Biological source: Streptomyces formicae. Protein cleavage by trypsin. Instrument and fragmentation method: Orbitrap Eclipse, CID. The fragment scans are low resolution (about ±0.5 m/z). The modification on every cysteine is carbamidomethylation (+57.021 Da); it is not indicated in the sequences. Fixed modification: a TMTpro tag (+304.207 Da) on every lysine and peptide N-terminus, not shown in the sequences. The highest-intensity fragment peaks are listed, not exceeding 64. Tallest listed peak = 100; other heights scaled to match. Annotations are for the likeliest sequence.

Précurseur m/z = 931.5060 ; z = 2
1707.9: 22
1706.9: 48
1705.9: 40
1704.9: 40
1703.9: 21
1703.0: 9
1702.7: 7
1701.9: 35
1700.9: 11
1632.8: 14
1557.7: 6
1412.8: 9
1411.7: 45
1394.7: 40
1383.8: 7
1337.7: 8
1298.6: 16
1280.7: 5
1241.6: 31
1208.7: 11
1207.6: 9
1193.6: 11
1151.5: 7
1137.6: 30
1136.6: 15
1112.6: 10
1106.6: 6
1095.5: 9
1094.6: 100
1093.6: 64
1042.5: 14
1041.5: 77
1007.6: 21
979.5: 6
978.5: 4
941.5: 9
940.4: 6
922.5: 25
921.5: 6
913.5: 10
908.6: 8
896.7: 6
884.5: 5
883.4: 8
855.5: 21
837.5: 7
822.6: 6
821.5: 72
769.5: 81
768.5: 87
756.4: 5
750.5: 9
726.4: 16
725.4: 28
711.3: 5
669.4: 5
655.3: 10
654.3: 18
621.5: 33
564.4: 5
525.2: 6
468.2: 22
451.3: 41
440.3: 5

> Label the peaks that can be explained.
1094.6 b9-H2O, 1041.5 b8, 821.5 y5, 1411.7 b12, 451.3 y1, 1394.7 y12, 621.5 y3, 1241.6 b10, 922.5 parent-H2O++, 468.2 b1, 855.5 b6, 1007.6 y7, 1298.6 b11, 1042.5 b8 isotope, 1193.6 y9, 1112.6 b9, 1095.5 b9-H2O isotope, 1412.8 b12 isotope, 750.5 y4, 1337.7 y11, 908.6 b7-H2O, 837.5 b6-H2O, 1383.8 a12, 525.2 b2, 1106.6 y8, 822.6 y5 isotope, 440.3 a1, 756.4 b5, 669.4 b4

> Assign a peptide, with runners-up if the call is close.
YGGSSVADAEGIK, very likely

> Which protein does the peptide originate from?
Aspartokinase (J4032_01685, A0ABY3WKL6), residues 8 to 20 (shared; other genes: 1).